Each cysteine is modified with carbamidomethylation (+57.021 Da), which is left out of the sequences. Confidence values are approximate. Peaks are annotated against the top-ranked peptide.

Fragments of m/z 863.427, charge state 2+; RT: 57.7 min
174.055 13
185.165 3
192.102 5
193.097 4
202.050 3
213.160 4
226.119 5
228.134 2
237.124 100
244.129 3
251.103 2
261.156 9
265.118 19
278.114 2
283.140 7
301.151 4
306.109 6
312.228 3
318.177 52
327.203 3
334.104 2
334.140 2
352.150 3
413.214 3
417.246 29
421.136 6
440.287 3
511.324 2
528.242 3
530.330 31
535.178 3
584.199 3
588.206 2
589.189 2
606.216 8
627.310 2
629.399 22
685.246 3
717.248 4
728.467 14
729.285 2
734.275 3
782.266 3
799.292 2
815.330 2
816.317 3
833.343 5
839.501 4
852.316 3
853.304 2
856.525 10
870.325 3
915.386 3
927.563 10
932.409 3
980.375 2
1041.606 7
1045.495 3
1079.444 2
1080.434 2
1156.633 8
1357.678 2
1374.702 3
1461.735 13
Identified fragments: 185.165: internal VL-CO | 213.160: internal VL | 228.134: internal QV | 237.124: a2 | 244.129: y2-NH3 | 251.103: internal YS | 261.156: y2 | 265.118: b2 | 278.114: internal SW(diox)-CO | 301.151: y3-NH3 | 306.109: internal SW(diox) | 312.228: internal VVL | 318.177: y3 | 327.203: internal QVV | 334.104: internal W(diox)D | 334.140: b3-H2O | 352.150: b3 | 413.214: internal NAQV | 417.246: y4 | 421.136: internal SW(diox)D | 440.287: internal QVVL | 530.330: y5 | 535.178: internal SW(diox)DN | 584.199: internal YSW(diox)D | 629.399: y6 | 685.246: b5 | 728.467: y7 | 782.266: b6-NH3 | 799.292: b6 | 839.501: y8-NH3 | 852.316: b7-H2O | 853.304: b7-NH3 | 856.525: y8 | 870.325: b7 | 927.563: y9 | 980.375: b8-H2O | 1041.606: y10 | 1079.444: b9-H2O | 1080.434: b9-NH3 | 1156.633: y11 | 1357.678: y12-NH3 | 1374.702: y12 | 1461.735: y13
Rank 1: TYSW(diox)DNAQVVLVGNK
P(correct): 90%
Molecular formula: C76H116N20O26
Theoretical neutral mass: 1724.8370 Da
Bonds covered: 12 of 14
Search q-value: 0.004
Observed mass: 1724.839 Da

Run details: Species sampled: Doryteuthis pealeii. The protein sample was treated with trypsin for digestion. Spectra were recorded on Orbitrap Exploris 480 using HCD fragmentation.